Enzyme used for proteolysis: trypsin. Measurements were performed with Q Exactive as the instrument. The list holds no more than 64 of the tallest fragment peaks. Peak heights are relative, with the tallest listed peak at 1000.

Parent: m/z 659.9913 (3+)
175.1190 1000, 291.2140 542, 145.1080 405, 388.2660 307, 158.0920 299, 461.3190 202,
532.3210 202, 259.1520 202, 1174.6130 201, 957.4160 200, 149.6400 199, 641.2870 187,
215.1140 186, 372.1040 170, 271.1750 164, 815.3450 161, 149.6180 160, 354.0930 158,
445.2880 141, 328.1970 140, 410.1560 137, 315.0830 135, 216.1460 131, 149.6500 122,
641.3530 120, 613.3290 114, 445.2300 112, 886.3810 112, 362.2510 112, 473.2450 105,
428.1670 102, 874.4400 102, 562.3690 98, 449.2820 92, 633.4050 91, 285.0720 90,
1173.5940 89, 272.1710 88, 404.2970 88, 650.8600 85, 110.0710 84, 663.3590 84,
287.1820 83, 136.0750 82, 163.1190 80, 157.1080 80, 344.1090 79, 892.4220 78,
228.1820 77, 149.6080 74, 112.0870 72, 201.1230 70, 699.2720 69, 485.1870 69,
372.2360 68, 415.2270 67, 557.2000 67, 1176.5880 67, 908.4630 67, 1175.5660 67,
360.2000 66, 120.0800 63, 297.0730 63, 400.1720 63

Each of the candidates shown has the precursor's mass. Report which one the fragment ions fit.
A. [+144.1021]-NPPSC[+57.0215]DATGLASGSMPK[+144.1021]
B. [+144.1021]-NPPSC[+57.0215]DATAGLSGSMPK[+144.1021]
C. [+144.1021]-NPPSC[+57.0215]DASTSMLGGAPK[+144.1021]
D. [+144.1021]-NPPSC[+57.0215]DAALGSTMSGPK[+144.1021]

Answer D: [+144.1021]-NPPSC[+57.0215]DAALGSTMSGPK[+144.1021]. Tally of matched b and y ions: 6 for A, 6 for B, 6 for C and 10 for D.

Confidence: high, 99%
Fragment ions: 145.11 whole tag, 259.15 b1, 291.21 y1, 388.27 y2, 445.29 y3, 532.32 y4, 557.20 internal-PPSC[+57.0215]D, 663.36 y5, 815.35 b6, 886.38 b7, 908.46 y8, 957.42 b8